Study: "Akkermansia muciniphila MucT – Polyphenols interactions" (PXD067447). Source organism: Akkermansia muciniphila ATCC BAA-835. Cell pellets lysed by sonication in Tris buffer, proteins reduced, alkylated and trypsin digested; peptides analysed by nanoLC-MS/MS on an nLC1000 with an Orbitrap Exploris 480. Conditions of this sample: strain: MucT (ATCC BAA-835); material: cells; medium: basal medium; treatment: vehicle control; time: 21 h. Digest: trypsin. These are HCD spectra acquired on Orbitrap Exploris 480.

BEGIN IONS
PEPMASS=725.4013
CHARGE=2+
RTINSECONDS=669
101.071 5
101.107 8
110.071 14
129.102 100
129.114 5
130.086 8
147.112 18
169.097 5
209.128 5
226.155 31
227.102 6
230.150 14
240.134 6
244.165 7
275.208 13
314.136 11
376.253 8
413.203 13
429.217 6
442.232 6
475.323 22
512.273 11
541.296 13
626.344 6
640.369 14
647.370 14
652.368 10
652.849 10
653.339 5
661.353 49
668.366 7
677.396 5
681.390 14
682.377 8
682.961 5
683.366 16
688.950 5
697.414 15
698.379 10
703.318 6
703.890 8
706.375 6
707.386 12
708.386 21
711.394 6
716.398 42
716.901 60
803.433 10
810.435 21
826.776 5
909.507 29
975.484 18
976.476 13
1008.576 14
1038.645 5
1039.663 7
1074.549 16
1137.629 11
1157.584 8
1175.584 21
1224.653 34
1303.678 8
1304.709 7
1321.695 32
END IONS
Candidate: KPSEVVYGDVTKK, near certain, 99%
Error: +0.4 ppm
Share of listed intensity explained: 73%
From protein: DNA-directed RNA polymerase subunit beta' (rpoC, B2UQY1)
Location: 569-581
Organism: Akkermansia muciniphila
Identified fragments: 101.107 -> a1 | 129.102 -> y1-H2O | 130.086 -> y1-NH3 | 147.112 -> y1 | 209.128 -> b2-NH3 | 226.155 -> b2 | 230.150 -> internal-TK | 275.208 -> y2 | 314.136 -> internal-PSE | 376.253 -> y3 | 413.203 -> internal-PSEV | 442.232 -> b4 | 475.323 -> y4 | 512.273 -> internal-PSEVV | 541.296 -> b5 | 640.369 -> b6 | 647.370 -> y6 | 652.849 -> y12-NH3^2+ | 661.353 -> y12^2+ | 716.398 -> precursor-H2O^2+ | 716.901 -> precursor-NH3^2+ | 803.433 -> b7 | 810.435 -> y7 | 909.507 -> y8 | 975.484 -> b9 | 1008.576 -> y9 | 1074.549 -> b10 | 1137.629 -> y10 | 1157.584 -> b11-H2O | 1175.584 -> b11 | 1224.653 -> y11 | 1303.678 -> b12 | 1321.695 -> y12